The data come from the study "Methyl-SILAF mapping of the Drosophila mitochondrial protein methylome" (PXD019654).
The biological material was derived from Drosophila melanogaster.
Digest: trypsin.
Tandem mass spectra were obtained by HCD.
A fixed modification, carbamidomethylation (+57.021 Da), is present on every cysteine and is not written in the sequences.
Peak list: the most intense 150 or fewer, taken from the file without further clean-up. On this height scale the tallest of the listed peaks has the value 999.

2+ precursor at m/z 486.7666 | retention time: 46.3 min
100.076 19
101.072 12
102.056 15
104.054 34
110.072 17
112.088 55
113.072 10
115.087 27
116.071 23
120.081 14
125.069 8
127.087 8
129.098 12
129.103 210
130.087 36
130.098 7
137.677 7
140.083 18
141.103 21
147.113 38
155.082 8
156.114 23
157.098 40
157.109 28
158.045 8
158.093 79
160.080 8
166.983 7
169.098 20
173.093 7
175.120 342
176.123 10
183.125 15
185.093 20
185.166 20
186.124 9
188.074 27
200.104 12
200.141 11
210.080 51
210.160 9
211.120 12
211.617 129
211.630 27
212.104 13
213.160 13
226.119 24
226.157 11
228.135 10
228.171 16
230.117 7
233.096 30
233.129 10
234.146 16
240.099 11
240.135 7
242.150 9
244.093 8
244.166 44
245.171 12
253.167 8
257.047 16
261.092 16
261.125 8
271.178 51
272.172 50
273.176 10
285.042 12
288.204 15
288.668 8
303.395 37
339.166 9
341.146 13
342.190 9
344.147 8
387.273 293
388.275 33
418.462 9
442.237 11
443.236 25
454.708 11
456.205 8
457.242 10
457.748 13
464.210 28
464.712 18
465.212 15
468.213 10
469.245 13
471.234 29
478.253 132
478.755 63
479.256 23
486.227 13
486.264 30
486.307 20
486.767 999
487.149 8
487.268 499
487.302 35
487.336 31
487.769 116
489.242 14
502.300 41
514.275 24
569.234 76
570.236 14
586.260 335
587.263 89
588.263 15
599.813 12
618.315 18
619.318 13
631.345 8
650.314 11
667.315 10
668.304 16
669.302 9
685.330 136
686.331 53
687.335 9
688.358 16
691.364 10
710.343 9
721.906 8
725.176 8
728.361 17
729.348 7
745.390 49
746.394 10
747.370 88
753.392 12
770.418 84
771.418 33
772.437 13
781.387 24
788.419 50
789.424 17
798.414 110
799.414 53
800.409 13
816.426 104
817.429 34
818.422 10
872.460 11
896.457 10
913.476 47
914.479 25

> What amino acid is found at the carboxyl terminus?
Arginine, i.e. R.

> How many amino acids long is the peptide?
The peptide has 8 residues.

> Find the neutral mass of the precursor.
The value is 971.519 Da, the product of (m/z − 1.00728) and 2.

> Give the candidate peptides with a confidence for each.
RANEDVLR - 99%

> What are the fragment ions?
102.06 (imm. E); 112.09 (imm. R-NH3); 157.11 (y1-H2O); 158.09 (y1-NH3); 175.12 (y1); 176.12 (y1 13C); 185.17 (int. VL-CO); 211.12 (b2-NH3); 213.16 (int. VL); 244.09 (int. NE); 271.18 (y2-NH3); 288.20 (y2); 342.19 (b3); 344.15 (int. EDV); 387.27 (y3); 388.28 (y3 13C); 443.24 (a4); 471.23 (b4); 478.25 (prec-NH3(2+)); 478.76 (prec-NH3(2+) 13C); 479.26 (prec-NH3(2+) 13C2); 486.77 (prec(2+)); 487.27 (prec(2+) 13C); 487.77 (prec(2+) 13C2); 502.30 (y4); 569.23 (b5-NH3); 570.24 (b5-NH3 13C); 586.26 (b5); 587.26 (b5 13C); 588.26 (b5 13C2); 631.35 (y5); 667.32 (b6-H2O); 668.30 (b6-NH3); 669.30 (b6-NH3 13C); 685.33 (b6); 686.33 (b6 13C); 687.34 (b6 13C2); 728.36 (y6-NH3); 745.39 (y6); 746.39 (y6 13C); 770.42 (a7); 771.42 (a7 13C); 781.39 (b7-NH3); 798.41 (b7); 799.41 (b7 13C); 816.43 (y7); 817.43 (y7 13C)